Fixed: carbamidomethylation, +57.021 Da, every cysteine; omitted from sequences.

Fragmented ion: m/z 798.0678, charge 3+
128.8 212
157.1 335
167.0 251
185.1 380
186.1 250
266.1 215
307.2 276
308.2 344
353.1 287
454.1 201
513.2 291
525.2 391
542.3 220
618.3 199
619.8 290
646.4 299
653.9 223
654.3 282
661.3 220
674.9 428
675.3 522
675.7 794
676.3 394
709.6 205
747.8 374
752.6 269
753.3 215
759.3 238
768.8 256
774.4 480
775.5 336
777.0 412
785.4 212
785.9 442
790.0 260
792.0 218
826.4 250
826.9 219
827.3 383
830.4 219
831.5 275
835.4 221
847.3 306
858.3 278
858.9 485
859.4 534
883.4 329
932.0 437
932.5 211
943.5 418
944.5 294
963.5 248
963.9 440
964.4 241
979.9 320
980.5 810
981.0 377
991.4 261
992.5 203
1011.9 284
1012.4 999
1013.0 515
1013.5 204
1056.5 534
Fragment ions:
ion	m/z
b3-NH3	266.1
y2	307.2
b4-NH3	353.1
y3	454.1
y4	525.2
y5-H2O	654.3
y19(3+)	675.3
b16(2+)	747.8
y22(3+)	774.4
y6	785.4
y15(2+)	830.4
b9	831.5
y16(2+)	858.9
y18(2+)	963.9
y8-H2O	980.5
y19(2+)	1012.4
Best match: ANPSPPIGPALGQHGVNIM(ox)AFCK, probability 0.99
Mods: oxidation on M19
Molecular formula: C105H166N30O30S2
Monoisotopic mass: 2391.1828 Da
Intensity explained: 30%
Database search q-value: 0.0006
Protein's organism: Trichodesmium erythraeum

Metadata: This one is from Trichodesmium erythraeum IMS101. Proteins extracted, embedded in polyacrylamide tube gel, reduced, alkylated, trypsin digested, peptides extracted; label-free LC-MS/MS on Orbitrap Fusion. Protein cleavage by trypsin. Which instrument? Orbitrap Fusion. Expect fragment mass errors of up to 0.5 m/z.